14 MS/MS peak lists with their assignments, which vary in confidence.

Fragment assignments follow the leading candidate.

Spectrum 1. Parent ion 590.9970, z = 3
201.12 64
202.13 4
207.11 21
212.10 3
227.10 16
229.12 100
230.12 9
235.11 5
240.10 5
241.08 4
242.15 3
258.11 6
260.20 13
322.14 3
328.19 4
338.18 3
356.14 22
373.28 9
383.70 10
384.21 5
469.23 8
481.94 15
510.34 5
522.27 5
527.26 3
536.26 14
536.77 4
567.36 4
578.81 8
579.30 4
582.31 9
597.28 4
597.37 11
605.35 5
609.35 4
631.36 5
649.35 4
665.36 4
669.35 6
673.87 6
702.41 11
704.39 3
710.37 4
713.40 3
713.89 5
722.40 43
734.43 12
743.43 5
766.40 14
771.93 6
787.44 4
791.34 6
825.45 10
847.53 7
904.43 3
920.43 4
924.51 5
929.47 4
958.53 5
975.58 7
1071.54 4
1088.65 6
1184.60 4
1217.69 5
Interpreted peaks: 260.20 y2, 373.28 y3, 510.34 y4, 597.37 y5, 734.43 y6, 847.53 y7, 975.58 y8, 1088.65 y9, 1217.69 y10, 609.35 y10(2+), 673.87 y11(2+), 722.40 y12(2+), 771.93 y13(2+), 229.12 b2, 328.19 b3, 958.53 y8-17, 665.36 y11-17(2+), 713.40 y12-18(2+), 713.89 y12-17(2+), 578.81 b10-18(2+), 579.30 b10-17(2+), 201.12 a2, 227.10 PE internal, 242.15 LQ internal, 338.18 LHS internal, 469.23 PEEL internal, 710.37 PEELQL internal
Leading candidate: VEVPEELQLHSHLLK
Reliability: secure, 99%
Formula: C80H131N21O24
Theoretical neutral mass: 1769.9676 Da
Backbone bonds with an ion: 12 of 14
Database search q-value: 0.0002

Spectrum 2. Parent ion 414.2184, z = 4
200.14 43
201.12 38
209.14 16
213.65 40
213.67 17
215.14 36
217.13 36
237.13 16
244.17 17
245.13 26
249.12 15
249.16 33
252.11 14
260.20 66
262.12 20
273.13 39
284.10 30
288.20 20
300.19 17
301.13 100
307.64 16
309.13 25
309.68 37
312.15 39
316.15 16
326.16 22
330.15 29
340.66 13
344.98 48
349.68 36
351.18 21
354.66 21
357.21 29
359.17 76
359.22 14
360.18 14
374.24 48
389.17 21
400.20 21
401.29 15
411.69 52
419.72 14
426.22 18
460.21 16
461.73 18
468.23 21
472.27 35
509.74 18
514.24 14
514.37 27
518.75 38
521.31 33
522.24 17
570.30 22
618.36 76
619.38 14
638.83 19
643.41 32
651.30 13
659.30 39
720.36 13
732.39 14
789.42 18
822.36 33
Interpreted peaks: 260.20 y2, 374.24 y3, 521.31 y4, 618.36 y5, 309.68 y5(2+), 732.39 y6, 789.42 y7, 570.30 y10(2+), 638.83 y11(2+), 426.22 y11(3+), 720.36 y12(2+), 215.14 b2, 461.73 b8(2+), 518.75 b9(2+), 357.21 y3-17, 509.74 b9-18(2+), 309.13 NHG internal, 359.17 NPF internal, 400.20 YHV internal, 514.24 YHVN internal
Leading candidate: TIYHVNHGNPFNLK
Reliability: secure, 99%
Formula: C76H112N22O20
Theoretical neutral mass: 1652.8423 Da
Backbone bonds with an ion: 9 of 13
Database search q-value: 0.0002

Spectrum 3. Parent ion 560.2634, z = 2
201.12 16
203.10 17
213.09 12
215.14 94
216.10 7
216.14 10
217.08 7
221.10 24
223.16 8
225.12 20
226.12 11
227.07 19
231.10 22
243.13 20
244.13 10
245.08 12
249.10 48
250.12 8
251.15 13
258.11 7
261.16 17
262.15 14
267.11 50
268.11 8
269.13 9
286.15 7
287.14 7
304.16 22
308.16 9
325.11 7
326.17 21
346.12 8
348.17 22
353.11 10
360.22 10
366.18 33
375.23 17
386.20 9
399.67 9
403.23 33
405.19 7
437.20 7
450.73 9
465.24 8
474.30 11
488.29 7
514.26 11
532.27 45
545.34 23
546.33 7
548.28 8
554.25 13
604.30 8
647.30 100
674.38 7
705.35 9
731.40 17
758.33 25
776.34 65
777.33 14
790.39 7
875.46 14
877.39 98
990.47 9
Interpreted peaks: 262.15 y2, 375.23 y3, 474.30 y4, 545.34 y5, 674.38 y6, 731.40 y7, 875.46 y9, 990.47 y10, 245.08 b2, 227.07 b2-18, 217.08 a2
Leading candidate: EDGSGEAVLSR
Reliability: probable, 90%
Formula: C44H74N14O20
Theoretical neutral mass: 1118.5204 Da
Backbone bonds with an ion: 8 of 10
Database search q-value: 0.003

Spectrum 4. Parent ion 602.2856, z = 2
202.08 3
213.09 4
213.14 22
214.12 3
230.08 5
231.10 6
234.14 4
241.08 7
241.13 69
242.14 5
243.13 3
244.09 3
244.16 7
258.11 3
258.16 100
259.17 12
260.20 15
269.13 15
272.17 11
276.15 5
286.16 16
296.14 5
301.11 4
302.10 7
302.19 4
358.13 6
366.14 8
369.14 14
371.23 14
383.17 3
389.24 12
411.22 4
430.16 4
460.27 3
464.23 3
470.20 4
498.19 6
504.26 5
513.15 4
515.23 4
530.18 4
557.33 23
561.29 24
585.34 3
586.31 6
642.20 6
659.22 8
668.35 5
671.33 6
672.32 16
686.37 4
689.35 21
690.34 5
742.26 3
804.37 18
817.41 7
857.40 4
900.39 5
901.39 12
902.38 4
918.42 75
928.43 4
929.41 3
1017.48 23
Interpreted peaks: 260.20 y2, 389.24 y3, 504.26 y4, 561.29 y5, 689.35 y6, 804.37 y7, 918.42 y8, 1017.48 y9, 286.16 b2, 515.23 b4, 371.23 y3-18, 671.33 y6-18, 672.32 y6-17, 900.39 y8-18, 901.39 y8-17, 383.17 b3-17, 498.19 b4-17, 258.16 a2, 214.12 VN internal, 230.08 ND internal, 302.10 GDE internal, 430.16 QGDE internal
Leading candidate: WVNDQGDEIK
Reliability: secure, 99%
Formula: C52H78N14O19
Theoretical neutral mass: 1202.5568 Da
Backbone bonds with an ion: 8 of 9
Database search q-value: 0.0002

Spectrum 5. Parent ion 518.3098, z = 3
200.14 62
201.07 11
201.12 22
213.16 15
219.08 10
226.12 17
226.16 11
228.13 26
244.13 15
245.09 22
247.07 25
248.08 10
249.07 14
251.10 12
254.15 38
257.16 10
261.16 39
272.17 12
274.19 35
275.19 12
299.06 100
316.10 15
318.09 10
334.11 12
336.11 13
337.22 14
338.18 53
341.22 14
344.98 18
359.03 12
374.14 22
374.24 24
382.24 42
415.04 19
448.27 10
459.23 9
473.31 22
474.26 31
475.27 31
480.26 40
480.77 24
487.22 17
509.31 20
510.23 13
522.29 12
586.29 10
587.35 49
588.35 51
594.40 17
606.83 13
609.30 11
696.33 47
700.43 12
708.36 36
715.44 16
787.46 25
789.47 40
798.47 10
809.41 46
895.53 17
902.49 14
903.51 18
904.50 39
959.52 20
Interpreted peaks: 261.16 y2, 374.24 y3, 473.31 y4, 715.44 y6, 959.52 y8, 480.26 y8(2+), 606.83 y11(2+), 213.16 b2, 594.40 b6, 244.13 y2-17, 798.47 y7-64, 895.53 y8-64, 448.27 y8-64(2+), 337.22 b7-18(2+), 475.27 b9-18(2+)
Leading candidate: IVKPGVPM[Oxidation]EIVLNK
Reliability: probable, 95%
Formula: C71H125N17O19S
Theoretical neutral mass: 1551.9058 Da
Backbone bonds with an ion: 7 of 13
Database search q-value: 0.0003

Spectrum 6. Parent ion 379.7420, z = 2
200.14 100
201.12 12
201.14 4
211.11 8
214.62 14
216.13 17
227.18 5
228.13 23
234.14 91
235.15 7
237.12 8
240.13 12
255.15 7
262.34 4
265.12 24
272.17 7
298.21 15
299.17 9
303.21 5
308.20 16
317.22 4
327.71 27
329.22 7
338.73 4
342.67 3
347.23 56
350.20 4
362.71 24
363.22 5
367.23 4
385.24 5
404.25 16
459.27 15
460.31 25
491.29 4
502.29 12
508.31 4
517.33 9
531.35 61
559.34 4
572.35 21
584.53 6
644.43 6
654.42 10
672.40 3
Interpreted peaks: 234.14 y2, 347.23 y3, 460.31 y4, 531.35 y5, 644.43 y6, 228.13 b2, 299.17 b3, 216.13 y2-18, 329.22 y3-18, 211.11 b2-17, 508.31 b5-17, 200.14 a2, 298.21 LAI internal, 385.24 AIIS internal
Leading candidate: NLAIISK
Reliability: probable, 95%
Formula: C34H63N9O10
Theoretical neutral mass: 757.4698 Da
Backbone bonds with an ion: 5 of 6
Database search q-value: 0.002

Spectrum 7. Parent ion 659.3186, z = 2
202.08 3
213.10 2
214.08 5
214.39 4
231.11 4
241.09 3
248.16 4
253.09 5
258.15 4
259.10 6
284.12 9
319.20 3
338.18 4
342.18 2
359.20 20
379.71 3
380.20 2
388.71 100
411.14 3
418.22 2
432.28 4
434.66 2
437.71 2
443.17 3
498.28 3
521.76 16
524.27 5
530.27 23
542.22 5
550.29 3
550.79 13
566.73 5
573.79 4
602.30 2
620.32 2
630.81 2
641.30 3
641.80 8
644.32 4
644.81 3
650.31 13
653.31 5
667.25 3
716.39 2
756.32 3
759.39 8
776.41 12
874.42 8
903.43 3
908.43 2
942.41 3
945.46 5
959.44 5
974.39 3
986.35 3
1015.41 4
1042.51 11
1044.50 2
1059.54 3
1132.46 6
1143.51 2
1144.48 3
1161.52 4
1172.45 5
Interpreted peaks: 359.20 y3, 776.41 y7, 388.71 y7(2+), 1059.54 y10, 530.27 y10(2+), 573.79 y11(2+), 602.30 y12(2+), 630.81 y13(2+), 259.10 b4, 542.22 b7, 959.44 b11, 1143.51 b13, 342.18 y3-17, 498.28 y4-17, 759.39 y7-17, 379.71 y7-18(2+), 380.20 y7-17(2+), 874.42 y8-17, 437.71 y8-17(2+), 945.46 y9-17, 1042.51 y10-17, 521.76 y10-17(2+), 241.09 b4-18, 942.41 b11-17, 231.11 a4, 650.31 p-18(2+), 202.08 GGS internal, 418.22 GGFR internal
Leading candidate: GGGSPADGGFRPSR
Reliability: secure, 99%
Formula: C54H84N20O19
Theoretical neutral mass: 1316.6222 Da
Backbone bonds with an ion: 7 of 13
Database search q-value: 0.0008

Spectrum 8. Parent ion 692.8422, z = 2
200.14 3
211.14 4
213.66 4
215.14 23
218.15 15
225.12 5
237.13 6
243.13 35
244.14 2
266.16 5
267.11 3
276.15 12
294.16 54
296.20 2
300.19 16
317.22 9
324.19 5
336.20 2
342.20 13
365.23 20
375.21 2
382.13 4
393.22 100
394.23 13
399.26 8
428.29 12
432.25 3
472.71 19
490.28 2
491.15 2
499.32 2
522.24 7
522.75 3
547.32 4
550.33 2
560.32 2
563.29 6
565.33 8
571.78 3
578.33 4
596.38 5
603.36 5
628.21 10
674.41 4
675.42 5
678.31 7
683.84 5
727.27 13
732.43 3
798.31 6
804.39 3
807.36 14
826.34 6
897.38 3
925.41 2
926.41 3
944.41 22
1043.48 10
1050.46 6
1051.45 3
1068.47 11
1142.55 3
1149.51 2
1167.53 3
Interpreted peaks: 218.15 y2, 317.22 y3, 432.25 y4, 563.29 y5, 678.31 y6, 807.36 y7, 944.41 y8, 472.71 y8(2+), 1043.48 y9, 522.24 y9(2+), 1142.55 y10, 571.78 y10(2+), 243.13 b2, 342.20 b3, 578.33 b5, 1068.47 b9, 1167.53 b10, 200.14 y2-18, 300.19 y3-17, 926.41 y8-18, 225.12 b2-18, 324.19 b3-18, 560.32 b5-18, 804.39 b7-18, 1050.46 b9-18, 1149.51 b10-18, 215.14 a2, 550.33 a5, 683.84 p-18(2+), 267.11 HE internal, 336.20 VVH internal
Leading candidate: ELVVHEDMDVAK
Reliability: secure, 99%
Formula: C59H97N15O21S
Theoretical neutral mass: 1383.6704 Da
Backbone bonds with an ion: 9 of 11
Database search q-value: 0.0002

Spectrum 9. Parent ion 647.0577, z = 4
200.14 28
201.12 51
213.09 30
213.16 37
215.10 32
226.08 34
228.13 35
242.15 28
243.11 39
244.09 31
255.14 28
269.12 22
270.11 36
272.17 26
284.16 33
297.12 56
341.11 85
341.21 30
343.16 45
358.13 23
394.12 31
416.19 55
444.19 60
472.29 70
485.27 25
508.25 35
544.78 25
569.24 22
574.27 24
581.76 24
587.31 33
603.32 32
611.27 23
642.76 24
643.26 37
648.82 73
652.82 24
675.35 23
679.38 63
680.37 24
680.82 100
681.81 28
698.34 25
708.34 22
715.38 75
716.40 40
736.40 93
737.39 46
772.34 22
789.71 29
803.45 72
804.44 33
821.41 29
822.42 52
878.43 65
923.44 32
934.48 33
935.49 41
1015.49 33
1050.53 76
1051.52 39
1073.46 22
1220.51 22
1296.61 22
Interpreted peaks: 272.17 y2, 472.29 y4, 587.31 y5, 715.38 y6, 878.43 y7, 1015.49 y8, 508.25 y8(2+), 581.76 y9(2+), 680.82 y11(2+), 270.11 b3, 228.13 y4-17(2+), 698.34 y6-17, 648.82 y11-64(2+), 821.41 y14-18(2+), 643.26 b6-18, 652.82 b12-18(2+), 394.12 DDY internal
Leading candidate: GPDDYLQHSIVPTM[Oxidation]HYQDSLPR
Reliability: probable, 85%
Formula: C113H169N31O37S
Theoretical neutral mass: 2584.2016 Da
Backbone bonds with an ion: 9 of 21
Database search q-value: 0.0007

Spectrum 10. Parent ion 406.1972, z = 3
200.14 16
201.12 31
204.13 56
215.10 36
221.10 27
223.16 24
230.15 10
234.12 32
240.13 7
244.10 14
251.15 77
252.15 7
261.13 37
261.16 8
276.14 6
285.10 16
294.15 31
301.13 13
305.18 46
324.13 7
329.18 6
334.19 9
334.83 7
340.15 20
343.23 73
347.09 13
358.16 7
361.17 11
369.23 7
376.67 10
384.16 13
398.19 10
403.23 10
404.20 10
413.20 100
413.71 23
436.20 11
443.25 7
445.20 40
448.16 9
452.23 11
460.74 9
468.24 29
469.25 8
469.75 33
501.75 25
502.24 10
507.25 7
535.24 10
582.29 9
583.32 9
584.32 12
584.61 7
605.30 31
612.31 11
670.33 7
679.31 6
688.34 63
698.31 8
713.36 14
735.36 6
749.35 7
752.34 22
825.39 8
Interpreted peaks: 204.13 y2, 305.18 y3, 468.24 y4, 605.30 y5, 752.34 y6, 376.67 y6(2+), 445.20 y7(2+), 501.75 y8(2+), 334.83 y8(3+), 215.10 b2, 749.35 b6, 294.15 y5-18(2+), 688.34 y6-64, 825.39 y7-64, 413.20 y7-64(2+), 436.20 y7-18(2+), 448.16 M[Oxidation]HY internal, 535.24 LHM[Oxidation]H internal
Leading candidate: DVLHM[Oxidation]HYTGK
Reliability: secure, 99%
Formula: C53H81N15O16S
Theoretical neutral mass: 1215.5706 Da
Backbone bonds with an ion: 7 of 9
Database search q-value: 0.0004

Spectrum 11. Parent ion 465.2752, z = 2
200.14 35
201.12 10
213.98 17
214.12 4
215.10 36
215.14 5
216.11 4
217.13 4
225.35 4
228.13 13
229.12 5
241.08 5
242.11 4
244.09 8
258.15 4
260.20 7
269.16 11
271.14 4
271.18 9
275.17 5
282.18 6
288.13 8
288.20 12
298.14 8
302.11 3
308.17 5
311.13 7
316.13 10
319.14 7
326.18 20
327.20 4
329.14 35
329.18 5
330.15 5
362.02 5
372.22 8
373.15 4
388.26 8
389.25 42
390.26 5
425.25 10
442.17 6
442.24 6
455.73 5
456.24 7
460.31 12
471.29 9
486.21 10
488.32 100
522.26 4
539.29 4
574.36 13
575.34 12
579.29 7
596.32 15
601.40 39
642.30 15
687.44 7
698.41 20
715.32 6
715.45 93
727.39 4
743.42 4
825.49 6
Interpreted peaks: 288.20 y2, 389.25 y3, 488.32 y4, 601.40 y5, 715.45 y6, 215.10 b2, 329.14 b3, 271.18 y2-17, 372.22 y3-17, 471.29 y4-17, 698.41 y6-17, 311.13 b3-18, 215.14 TI internal, 327.20 VNI internal
Leading candidate: DVNIVTIR
Reliability: secure, 99%
Formula: C40H72N12O13
Theoretical neutral mass: 928.5342 Da
Backbone bonds with an ion: 5 of 7
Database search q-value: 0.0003

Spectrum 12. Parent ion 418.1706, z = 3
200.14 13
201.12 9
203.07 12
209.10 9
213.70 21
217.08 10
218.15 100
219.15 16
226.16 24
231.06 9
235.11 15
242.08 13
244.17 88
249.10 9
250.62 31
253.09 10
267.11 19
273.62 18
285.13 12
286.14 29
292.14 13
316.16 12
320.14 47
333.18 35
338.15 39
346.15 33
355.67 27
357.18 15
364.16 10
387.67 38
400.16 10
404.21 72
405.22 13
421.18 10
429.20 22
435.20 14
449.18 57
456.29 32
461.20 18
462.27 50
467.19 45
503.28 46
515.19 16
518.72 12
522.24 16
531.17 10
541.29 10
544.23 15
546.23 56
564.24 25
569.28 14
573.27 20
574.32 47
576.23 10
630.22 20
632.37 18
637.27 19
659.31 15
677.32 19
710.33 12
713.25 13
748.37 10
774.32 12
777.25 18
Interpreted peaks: 244.17 y2, 522.24 y4, 637.27 y5, 774.32 y6, 387.67 y6(2+), 461.20 y7(2+), 518.72 y8(2+), 576.23 y9(2+), 217.08 b2, 573.27 y5-64, 710.33 y6-64, 355.67 y6-64(2+), 429.20 y7-64(2+), 544.23 y9-64(2+), 713.25 b6-18
Leading candidate: TDDFHDMM[Oxidation]PK
Reliability: favoured, 65%
Also possible: TDDFHDM[Oxidation]MPK (outside chance, 35%)

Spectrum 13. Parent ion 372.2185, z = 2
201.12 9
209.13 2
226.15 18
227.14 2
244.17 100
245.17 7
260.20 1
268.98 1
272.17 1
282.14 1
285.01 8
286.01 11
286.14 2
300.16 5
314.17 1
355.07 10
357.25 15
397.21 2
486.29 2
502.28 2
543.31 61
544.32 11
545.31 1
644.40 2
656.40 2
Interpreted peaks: 244.17 y2, 357.25 y3, 486.29 y4, 543.31 y5, 656.40 y6, 201.12 b2, 227.14 y2-17, 397.21 GELP internal
Leading candidate: SIGELPK
Reliability: secure, 99%
Formula: C33H58N8O11
Theoretical neutral mass: 742.4225 Da
Backbone bonds with an ion: 5 of 6
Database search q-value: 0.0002

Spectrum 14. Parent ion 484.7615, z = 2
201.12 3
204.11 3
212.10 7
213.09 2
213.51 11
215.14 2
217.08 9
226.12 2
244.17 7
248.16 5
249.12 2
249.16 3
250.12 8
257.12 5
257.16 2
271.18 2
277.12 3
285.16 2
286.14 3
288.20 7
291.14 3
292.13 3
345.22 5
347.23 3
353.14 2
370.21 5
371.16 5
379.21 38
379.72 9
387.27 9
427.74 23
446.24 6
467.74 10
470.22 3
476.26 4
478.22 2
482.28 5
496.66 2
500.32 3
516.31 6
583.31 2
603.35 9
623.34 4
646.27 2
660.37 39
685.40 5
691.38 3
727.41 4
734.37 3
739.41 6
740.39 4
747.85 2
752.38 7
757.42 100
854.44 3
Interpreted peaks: 288.20 y2, 387.27 y3, 516.31 y4, 603.35 y5, 660.37 y6, 757.42 y7, 379.21 y7(2+), 427.74 y8(2+), 212.10 b2, 271.18 y2-17, 739.41 y7-18, 740.39 y7-17, 370.21 y7-18(2+), 291.14 b3-18, 292.13 b3-17, 217.08 SE internal, 470.22 PGSEV internal, 583.31 PGSEVL internal
Leading candidate: NPPGSEVLR
Reliability: secure, 99%
Formula: C41H69N13O14
Theoretical neutral mass: 967.5087 Da
Backbone bonds with an ion: 7 of 8
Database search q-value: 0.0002

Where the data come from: Species: Rattus norvegicus. Digestion of the proteins employed trypsin. Instrument used: Q Exactive HF-X.